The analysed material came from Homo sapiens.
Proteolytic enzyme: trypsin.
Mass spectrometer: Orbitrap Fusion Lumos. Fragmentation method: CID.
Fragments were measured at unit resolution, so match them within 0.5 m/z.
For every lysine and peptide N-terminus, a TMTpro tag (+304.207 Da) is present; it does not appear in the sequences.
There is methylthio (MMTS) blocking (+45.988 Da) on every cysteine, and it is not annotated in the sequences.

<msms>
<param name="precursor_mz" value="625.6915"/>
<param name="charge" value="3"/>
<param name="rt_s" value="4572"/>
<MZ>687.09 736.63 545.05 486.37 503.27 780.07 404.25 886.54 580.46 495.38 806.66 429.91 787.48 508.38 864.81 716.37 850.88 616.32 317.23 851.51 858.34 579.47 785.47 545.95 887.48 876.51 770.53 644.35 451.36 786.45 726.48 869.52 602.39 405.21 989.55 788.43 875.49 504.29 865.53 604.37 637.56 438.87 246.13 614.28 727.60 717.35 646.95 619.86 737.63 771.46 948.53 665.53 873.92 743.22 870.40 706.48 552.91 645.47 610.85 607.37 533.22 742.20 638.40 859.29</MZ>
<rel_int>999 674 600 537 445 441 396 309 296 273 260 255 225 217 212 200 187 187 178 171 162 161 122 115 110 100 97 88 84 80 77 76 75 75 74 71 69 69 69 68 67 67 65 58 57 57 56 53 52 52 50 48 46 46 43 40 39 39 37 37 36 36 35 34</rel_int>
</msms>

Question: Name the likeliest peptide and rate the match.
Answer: NIQESIVANVVSAAR
ID confidence: confident, 99%
Lower-ranked matches: none found

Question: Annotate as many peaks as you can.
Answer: 246.13 y2+, 317.23 y3+, 404.25 y4+, 405.21 y4+ 13C, 495.38 b6++, 503.27 y5+, 545.05 b7++, 580.46 b8++, 602.39 y6+, 637.56 b9++, 687.09 b10++, 716.37 y7+, 717.35 y7+ 13C, 736.63 b11++, 780.07 b12++, 787.48 y8+, 788.43 y8+ 13C, 806.66 b13-H2O++, 850.88 b14++, 869.52 y9-NH3+, 870.40 y9-NH3+ 13C, 876.51 b5+, 886.54 y9+, 887.48 y9+ 13C, 989.55 b6+

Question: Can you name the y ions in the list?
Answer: y2, y3, y4, y5, y6, y7, y8 and y9.

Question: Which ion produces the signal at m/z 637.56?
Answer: m/z 637.56 corresponds to b9++, i.e. the first 9 residues (NIQESIVAN), charge 2+.